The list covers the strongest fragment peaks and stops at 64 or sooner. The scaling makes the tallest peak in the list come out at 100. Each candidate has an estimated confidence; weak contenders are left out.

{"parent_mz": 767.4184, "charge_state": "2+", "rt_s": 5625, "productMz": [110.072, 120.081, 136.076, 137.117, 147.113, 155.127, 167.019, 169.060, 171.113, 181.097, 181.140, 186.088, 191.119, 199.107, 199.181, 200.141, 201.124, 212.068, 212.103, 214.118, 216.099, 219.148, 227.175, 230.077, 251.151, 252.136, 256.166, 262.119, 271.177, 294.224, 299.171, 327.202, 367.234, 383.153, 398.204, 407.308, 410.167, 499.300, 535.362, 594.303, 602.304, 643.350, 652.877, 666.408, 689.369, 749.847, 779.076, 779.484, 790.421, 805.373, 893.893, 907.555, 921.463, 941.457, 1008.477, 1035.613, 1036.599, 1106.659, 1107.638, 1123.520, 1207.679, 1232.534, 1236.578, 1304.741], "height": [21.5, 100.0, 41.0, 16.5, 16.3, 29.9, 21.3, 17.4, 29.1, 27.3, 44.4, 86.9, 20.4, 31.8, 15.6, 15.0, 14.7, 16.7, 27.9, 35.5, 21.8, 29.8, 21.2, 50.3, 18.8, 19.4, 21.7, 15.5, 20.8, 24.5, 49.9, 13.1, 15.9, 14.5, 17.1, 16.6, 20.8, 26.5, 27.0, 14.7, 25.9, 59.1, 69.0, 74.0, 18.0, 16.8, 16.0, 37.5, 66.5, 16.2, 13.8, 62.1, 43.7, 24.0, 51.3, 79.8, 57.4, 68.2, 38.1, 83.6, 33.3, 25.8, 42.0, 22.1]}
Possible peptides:
- DNPTAQQIMQLLR(+6.02): probable, 90%
Modified residues: a heavy SILAC label on R13 | Molecular formula: C58[13C]6H110N20O21S | Calculated mass: 1532.8076 Da | Explained intensity: 31% | Backbone bonds with an ion: 11 of 12 | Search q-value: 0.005 | Measured neutral mass: 1532.822 Da | Order not shown by the fragments: D1-N2
Assignments: 1035.613: y8, 666.408: y5, 652.877: y11 2+, 1106.659: y9, 907.555: y7, 230.077: b2, 181.140: y1, 779.484: y6, 1207.679: y10, 535.362: y4, 294.224: y2, 1304.741: y11, 410.167: b4-H2O, 398.204: PTAQ internal, 212.068: b2-H2O, 407.308: y3

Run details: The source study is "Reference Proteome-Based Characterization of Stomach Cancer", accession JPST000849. The specimen is from Homo sapiens. Recorded for this sample: strain: SNU-1; material: cells; health: stomach cancer; fraction: fraction 7. Enzyme: trypsin. Mass spectrometer Q Exactive, fragmentation HCD.